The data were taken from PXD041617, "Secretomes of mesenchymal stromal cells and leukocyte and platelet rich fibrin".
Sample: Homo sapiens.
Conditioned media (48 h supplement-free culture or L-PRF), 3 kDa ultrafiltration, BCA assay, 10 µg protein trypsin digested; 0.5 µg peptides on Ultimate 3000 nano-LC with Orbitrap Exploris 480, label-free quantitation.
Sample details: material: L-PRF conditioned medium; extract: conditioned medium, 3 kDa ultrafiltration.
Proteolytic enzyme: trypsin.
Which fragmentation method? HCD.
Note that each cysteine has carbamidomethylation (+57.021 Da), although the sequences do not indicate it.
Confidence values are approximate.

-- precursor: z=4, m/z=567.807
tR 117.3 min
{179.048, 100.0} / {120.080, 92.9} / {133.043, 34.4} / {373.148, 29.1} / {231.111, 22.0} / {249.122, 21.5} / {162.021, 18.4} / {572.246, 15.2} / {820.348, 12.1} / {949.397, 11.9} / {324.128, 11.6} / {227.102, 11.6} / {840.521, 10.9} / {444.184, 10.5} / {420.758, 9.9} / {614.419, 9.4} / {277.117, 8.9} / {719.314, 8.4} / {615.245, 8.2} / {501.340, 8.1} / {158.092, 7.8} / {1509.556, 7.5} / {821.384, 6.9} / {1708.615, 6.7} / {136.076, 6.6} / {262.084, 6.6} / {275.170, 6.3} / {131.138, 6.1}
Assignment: CTIQVTHLAQEFPEIIIQK
Assignment confidence: 90%
Modified residues: only the fixed ones; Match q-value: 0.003; Species: Homo sapiens; Neutral mass: 2267.199 Da; Order not shown by the fragments: C1-T2, I3-F12, P13-E14, Q18-K19
Peak assignments: y2 at 275.17 | y4 at 501.34 | y5 at 614.42 | y7 at 840.52 | y7++ at 420.76 | b2 at 262.08 | a1 at 133.04 | imm F at 120.08